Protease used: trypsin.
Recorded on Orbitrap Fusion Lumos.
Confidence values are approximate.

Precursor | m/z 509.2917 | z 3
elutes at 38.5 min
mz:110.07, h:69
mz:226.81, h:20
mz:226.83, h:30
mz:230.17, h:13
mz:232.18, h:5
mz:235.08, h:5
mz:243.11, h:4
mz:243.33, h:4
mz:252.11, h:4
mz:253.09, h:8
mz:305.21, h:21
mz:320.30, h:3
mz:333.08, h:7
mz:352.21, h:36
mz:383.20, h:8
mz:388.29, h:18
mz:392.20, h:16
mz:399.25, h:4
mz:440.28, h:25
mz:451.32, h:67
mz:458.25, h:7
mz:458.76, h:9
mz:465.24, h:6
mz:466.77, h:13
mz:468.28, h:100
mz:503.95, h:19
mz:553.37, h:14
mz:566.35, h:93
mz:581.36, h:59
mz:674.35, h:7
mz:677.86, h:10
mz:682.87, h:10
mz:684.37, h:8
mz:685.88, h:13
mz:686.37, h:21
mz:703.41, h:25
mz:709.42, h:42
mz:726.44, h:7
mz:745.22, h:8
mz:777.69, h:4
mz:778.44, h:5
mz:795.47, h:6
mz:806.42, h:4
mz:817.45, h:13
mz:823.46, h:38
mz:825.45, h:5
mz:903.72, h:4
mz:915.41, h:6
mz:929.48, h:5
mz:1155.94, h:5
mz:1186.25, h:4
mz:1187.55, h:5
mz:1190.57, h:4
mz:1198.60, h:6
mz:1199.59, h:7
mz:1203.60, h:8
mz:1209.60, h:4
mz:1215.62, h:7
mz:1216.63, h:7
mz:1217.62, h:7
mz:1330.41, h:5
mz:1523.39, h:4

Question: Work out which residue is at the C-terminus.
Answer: Residue: lysine (K).

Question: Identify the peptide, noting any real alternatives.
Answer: (+304.21)-YIQNHDK(+304.21)
Match probability: 0.99

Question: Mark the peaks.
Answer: 110.07 H immonium, 243.11 int. QN, 252.11 int. NH, 253.09 int. HD, 305.21 whole tag, 352.21 y3 2+, 440.28 a1, 451.32 y1, 468.28 b1, 553.37 a2, 566.35 y2, 581.36 b2, 686.37 y3-NH3, 703.41 y3, 709.42 b3, 795.47 a4, 817.45 y4, 823.46 b4